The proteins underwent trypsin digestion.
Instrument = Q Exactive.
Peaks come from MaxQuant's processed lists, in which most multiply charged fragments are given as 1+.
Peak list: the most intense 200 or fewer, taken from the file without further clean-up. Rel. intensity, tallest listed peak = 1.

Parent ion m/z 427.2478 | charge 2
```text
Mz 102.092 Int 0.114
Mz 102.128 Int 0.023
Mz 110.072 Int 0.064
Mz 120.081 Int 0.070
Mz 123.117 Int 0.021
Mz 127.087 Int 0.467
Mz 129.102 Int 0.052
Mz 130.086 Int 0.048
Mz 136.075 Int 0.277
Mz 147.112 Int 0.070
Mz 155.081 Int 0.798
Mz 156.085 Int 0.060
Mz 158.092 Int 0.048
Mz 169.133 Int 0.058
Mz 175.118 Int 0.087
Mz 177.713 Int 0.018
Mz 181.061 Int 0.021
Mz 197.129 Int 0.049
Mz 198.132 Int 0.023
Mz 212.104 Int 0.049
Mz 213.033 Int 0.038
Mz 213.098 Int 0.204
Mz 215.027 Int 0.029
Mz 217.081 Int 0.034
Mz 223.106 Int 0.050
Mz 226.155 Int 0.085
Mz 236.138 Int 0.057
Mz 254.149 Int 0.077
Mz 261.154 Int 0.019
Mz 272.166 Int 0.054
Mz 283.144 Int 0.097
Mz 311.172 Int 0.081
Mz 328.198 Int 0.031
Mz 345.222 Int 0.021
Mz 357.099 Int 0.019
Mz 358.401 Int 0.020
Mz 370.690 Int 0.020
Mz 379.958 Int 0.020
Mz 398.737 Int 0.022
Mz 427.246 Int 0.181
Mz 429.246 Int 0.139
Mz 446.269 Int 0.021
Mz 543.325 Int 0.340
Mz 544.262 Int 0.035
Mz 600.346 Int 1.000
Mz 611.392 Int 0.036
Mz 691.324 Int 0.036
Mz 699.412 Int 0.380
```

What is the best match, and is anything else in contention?
1) GPVGPTGLR: 0.99

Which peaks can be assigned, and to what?
127.087 a2
155.081 b2
156.085 b2 isotope
158.092 y1-NH3
169.133 int PV-CO
175.118 y1
197.129 int PV
226.155 a3
236.138 b3-H2O
254.149 b3
272.166 y5(2+)
311.172 b4
328.198 y3-NH3
345.222 y3
398.737 y8(2+)
427.246 precursor(2+)
429.246 y4-NH3
446.269 y4
543.325 y5
600.346 y6
699.412 y7